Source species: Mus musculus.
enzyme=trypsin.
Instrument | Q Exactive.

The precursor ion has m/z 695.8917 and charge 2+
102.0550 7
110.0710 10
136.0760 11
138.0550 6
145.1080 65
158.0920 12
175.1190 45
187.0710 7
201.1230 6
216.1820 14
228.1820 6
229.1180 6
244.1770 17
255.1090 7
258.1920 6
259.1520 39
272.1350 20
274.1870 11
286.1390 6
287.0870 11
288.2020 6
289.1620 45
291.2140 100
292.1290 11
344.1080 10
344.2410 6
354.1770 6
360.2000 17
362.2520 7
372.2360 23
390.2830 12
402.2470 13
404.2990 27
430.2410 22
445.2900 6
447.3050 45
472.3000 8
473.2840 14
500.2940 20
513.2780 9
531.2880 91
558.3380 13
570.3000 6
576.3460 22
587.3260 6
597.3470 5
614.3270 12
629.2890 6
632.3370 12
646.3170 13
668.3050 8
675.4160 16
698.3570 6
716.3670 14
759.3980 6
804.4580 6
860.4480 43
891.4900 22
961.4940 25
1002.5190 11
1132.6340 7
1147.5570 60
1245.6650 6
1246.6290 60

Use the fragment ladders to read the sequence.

The precursor, m/z 695.8917 with charge state 2+, has neutral mass 1389.769 Da.

y series, C-terminal end first, starting from the mass of water plus a proton (19.018):
y1 291.2140: +272.1962 = K(+144.10)
y2 390.2830: +99.0690 = V
y3 447.3050: +57.0220 = G
y4 576.3460: +129.0410 = E
y5 675.4160: +99.0700 = V
y6 804.4580: +129.0420 = E
y7 891.4900: +87.0320 = S
y9 1132.6340: +241.1440 = a gap that fits L/I + Q (order open)
From the last y ion up to MH+: 258.14 = N with the terminal +144.10

Series: b; read from: N-terminus; start: a proton (1.007):
b1 259.1520: +258.1447 = N with the terminal +144.10
b2 372.2360: +113.0840 = L/I
b3 500.2940: +128.0580 = Q
b4 587.3260: +87.0320 = S
b5 716.3670: +129.0410 = E

Sequence matched: [+144.1021]-NLQSEVEGVK[+144.1021] (theoretical mass 1389.771 Da). These steps cannot tell L from I.

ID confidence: 99%
Annotated peaks: 291.2140: y1 | 390.2830: y2 | 447.3050: y3 | 576.3460: y4 | 675.4160: y5 | 804.4580: y6 | 891.4900: y7 | 1132.6340: y9 | 259.1520: b1 | 372.2360: b2 | 500.2940: b3 | 587.3260: b4 | 716.3670: b5 | 274.1870: y1-17 | 558.3380: y4-18 | 1002.5190: y8-17 | 570.3000: b4-17 | 698.3570: b5-18 | 344.2410: a2 | 472.3000: a3 | 286.1390: int VEG | 102.0550: imm(E) | 145.1080: cleaved tag